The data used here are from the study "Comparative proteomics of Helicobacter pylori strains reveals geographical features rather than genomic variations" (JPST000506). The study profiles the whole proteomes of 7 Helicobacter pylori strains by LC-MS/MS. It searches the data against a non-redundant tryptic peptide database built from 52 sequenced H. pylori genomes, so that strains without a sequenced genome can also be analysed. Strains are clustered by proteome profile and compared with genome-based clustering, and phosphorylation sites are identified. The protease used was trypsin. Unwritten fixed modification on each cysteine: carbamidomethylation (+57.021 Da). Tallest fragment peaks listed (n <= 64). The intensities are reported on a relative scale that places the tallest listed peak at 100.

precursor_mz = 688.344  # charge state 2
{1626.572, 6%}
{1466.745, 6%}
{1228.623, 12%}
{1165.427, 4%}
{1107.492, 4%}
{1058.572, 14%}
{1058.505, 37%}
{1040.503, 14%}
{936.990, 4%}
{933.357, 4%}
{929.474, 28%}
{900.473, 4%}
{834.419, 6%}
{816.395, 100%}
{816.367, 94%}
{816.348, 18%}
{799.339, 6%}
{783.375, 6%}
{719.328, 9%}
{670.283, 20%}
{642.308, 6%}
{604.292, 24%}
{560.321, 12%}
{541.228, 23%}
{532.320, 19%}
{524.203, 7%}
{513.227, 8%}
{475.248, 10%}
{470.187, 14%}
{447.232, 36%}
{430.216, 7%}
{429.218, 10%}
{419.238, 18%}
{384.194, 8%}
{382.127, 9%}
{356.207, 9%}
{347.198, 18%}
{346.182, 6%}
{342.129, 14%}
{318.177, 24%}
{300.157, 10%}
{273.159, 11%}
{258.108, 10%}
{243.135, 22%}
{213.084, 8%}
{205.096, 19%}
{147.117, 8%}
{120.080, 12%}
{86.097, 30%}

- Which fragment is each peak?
  147.12 → y(1) +K
347.20 → y(3) +AE
475.25 → y(4) +Q
604.29 → y(5) +E
719.33 → y(6) +D
816.37 → y(7) +P
929.47 → y(8) +I
1058.51 → y(9) +E
1228.62 → y(11) +GI
205.10 → b(2) +FG
318.18 → b(3) +I
447.23 → b(4) +E
560.32 → b(5) +I
799.34 → y(7)-NH3
1040.50 → y(9)-H2O
429.22 → b(4)-H2O
419.24 → a(4)
532.32 → a(5)
243.14 → int IE
258.11 → int EQ
300.16 → int GIE
342.13 → int PDE
470.19 → int PDEQ
541.23 → int PDEQA
670.28 → int PDEQAE
86.10 → imm(L/I)
120.08 → imm(F)

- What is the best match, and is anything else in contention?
  FGIEIPDEQAEK
Conf.: secure, 99%
Lower-ranked matches: none found

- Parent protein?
  Acyl carrier protein (acpP, A0AAN1JYG9, Helicobacter pylori), residues 126 to 137.

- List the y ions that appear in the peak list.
  y1, y3, y4, y5, y6, y7, y8, y9 and y11.

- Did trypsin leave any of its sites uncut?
  No, none.

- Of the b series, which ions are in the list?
  b2, b3, b4 and b5.